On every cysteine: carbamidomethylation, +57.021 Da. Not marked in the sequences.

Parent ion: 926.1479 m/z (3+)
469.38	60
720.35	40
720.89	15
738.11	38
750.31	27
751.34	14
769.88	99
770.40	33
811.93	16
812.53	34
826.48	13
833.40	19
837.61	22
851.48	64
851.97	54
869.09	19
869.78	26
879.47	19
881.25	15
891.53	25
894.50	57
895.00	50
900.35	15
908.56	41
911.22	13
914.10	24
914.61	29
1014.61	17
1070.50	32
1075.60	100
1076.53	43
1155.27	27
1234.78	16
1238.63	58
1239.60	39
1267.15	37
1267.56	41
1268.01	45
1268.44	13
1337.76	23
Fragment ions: 1075.60 -> y(9), 769.88 -> b(16)^2, 851.48 -> b(17)^2, 469.38 -> b(5), 1238.63 -> y(10), 1076.53 -> y(9) M+1, 720.35 -> b(15)^2, 1239.60 -> y(10) M+1, 738.11 -> y(20)^3, 1267.15 -> b(24)^2, 750.31 -> y(6), 1337.76 -> y(11), 879.47 -> y(7), 900.35 -> b(18)^2, 751.34 -> y(6) M+1
Best hit: KGAIVPQKETSAGGDVYPVEPFFDPK
Certainty: strong
Close rivals: nothing close
Modified residues: none | Theoretical neutral mass: 2775.4119 Da | Intensity explained: 49% | Backbone bonds with an ion: 9 of 25 | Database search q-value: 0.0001 | Neutral mass: 2775.422 Da | Residues the ladder does not order: K1-V5, Q7-D15, P21-D24, P25-K26

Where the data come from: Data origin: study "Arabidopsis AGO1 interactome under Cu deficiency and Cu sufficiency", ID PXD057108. Species sampled: Arabidopsis thaliana. The study searches for proteins interacting with ARGONAUTE 1 (AGO1) in Arabidopsis seedlings grown under copper deficiency or copper sufficiency. Twin-Strep-tagged AGO1 complexes from independent transgenic lines were affinity purified and identified by tandem MS, with a TST-GFP line as a control for nonspecific binding. Sample details: strain: Col-0; material: seedlings; time: 12 days growth; extract: Strep-Tactin affinity purification of TST-AGO1 complexes. Proteolysis was carried out with trypsin. Instrument: Orbitrap Fusion, CID. Fragment tolerance: 0.5 m/z.